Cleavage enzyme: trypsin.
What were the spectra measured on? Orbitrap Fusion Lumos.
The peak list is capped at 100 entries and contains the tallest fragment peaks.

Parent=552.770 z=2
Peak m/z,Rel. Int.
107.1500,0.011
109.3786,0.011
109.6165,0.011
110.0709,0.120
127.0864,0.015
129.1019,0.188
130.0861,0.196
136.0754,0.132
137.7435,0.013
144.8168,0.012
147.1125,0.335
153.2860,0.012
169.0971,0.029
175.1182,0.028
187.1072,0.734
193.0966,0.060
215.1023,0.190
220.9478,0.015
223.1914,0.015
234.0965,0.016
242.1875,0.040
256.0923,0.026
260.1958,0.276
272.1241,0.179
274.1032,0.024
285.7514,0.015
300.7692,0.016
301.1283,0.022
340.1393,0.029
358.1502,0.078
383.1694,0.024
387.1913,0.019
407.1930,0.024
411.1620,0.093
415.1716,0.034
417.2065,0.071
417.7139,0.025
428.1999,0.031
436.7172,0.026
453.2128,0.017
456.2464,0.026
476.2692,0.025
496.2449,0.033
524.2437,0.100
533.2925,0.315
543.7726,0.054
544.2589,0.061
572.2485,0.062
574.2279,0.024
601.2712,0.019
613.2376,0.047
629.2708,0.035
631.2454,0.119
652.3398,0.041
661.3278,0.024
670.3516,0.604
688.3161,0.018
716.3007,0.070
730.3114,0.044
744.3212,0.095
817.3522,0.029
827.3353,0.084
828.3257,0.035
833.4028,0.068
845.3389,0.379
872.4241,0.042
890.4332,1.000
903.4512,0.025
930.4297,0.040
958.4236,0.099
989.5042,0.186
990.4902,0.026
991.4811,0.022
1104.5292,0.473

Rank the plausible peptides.
DVGYHGSEIK
Estimated confidence: 99%

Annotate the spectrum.
imm. H 110.0709 | y1-H2O 129.1019 | y1-NH3 130.0861 | imm. Y 136.0754 | y1 147.1125 | a2 187.1072 | b2 215.1023 | y2-H2O 242.1875 | internal-GSE-H2O 256.0923 | y2 260.1958 | b3 272.1241 | internal-GSE 274.1032 | internal-YH 301.1283 | internal-GYH 358.1502 | internal-HGSE 411.1620 | internal-GYHG 415.1716 | y7 2+ 417.2065 | y8-H2O 2+ 436.7172 | y4 476.2692 | y5 533.2925 | p-NH3 2+ 544.2589 | b5 572.2485 | a6 601.2712 | b6 629.2708 | y6-H2O 652.3398 | y6 670.3516 | b7 716.3007 | b8-H2O 827.3353 | y7 833.4028 | b8 845.3389 | y8-H2O 872.4241 | y8 890.4332 | a9 930.4297 | b9 958.4236 | y9 989.5042 | p 1104.5292

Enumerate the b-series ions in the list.
b2, b3, b5, b6, b7, b8 and b9.

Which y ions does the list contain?
y1, y2, y4, y5, y6, y7, y8 and y9.

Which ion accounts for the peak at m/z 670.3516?
Identity of m/z 670.3516: y6 - the last 6 residues (HGSEIK), charge 1+.